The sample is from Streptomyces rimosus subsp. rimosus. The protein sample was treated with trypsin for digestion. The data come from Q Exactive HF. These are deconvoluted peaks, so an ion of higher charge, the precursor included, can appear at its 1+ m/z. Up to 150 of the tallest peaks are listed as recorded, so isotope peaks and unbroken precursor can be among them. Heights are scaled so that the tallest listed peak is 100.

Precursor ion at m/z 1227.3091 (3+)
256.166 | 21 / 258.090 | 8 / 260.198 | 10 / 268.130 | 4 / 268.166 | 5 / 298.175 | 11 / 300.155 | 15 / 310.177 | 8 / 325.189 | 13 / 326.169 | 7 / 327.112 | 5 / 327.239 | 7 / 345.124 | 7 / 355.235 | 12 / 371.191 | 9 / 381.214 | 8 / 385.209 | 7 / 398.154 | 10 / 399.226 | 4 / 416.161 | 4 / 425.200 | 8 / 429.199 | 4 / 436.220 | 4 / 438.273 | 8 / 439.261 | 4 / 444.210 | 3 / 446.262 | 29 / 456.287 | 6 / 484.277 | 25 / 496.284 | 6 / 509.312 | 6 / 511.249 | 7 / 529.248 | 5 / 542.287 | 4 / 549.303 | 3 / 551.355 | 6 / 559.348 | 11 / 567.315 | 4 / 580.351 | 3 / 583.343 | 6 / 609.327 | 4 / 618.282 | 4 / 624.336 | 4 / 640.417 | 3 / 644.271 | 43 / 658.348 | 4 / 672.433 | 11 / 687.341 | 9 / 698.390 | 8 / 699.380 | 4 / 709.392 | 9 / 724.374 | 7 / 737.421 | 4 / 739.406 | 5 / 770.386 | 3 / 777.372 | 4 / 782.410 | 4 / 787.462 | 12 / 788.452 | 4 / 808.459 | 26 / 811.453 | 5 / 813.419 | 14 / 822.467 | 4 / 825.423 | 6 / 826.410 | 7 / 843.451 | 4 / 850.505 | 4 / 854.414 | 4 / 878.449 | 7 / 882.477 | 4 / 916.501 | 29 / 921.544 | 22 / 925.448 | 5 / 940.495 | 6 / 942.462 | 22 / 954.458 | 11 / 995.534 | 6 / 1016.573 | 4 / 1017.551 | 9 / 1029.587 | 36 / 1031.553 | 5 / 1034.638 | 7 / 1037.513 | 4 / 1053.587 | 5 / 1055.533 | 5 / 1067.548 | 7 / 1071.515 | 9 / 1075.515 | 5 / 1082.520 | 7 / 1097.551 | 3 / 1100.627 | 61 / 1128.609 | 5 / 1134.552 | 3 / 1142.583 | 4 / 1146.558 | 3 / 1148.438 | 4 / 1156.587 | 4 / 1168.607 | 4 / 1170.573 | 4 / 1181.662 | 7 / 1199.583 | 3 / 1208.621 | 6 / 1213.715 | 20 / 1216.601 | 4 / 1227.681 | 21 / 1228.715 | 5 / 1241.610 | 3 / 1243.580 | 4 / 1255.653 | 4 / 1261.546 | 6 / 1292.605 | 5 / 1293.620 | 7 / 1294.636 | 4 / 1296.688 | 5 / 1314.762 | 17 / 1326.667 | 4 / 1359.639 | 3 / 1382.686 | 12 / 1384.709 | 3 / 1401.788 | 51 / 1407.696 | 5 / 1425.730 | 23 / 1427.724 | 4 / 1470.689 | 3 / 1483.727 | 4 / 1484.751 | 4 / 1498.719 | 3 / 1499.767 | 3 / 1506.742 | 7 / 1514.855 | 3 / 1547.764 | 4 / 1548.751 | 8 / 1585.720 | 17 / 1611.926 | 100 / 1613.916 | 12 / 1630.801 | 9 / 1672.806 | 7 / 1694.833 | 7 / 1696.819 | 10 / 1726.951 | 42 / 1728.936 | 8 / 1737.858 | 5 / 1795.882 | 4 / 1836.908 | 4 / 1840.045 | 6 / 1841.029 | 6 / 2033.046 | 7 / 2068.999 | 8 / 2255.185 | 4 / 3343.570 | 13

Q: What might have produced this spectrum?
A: AIAVEPQVLLM[Oxidation]DEPC[Carbamidomethyl]SALDPISTLAIEDLIGELK
Reliability: confident
Alternative assignments: none found

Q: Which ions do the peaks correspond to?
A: b3 = 256.166, int(PC[Carbamidomethyl]) = 258.090, y2 = 260.198, int(PIS) = 298.175, int(AVE) = 300.155, int(PQV) = 325.189, int(PC[Carbamidomethyl]S-H2O) = 327.112, a4 = 327.239, int(PC[Carbamidomethyl]S) = 345.124, b4 = 355.235, int(PIST) = 399.226, int(PC[Carbamidomethyl]SA) = 416.161, int(AIED) = 429.199, int(PQVL) = 438.273, y4 = 446.262, a5 = 456.287, b5 = 484.277, int(PC[Carbamidomethyl]SAL) = 529.248, int(PQVLL) = 551.355, y5 = 559.348, int(PISTLA) = 583.343, int(PC[Carbamidomethyl]SALD) = 644.271, y6 = 672.433, int(PQVLLM[Oxidation]) = 698.390, b7 = 709.392, y7 = 787.462, b8 = 808.459, y8 = 916.501, b9 = 921.544, y9 = 1029.587, b10 = 1034.638, y10 = 1100.627, b11 = 1181.662, y11 = 1213.715, y23-NH3++ = 1241.610, b12 = 1296.688, y12 = 1314.762, y13 = 1401.788, b13 = 1425.730, y26-H2O++ = 1427.724, y15 = 1611.926, y16 = 1726.951, y17 = 1840.045, b19 = 2068.999, y21 = 2255.185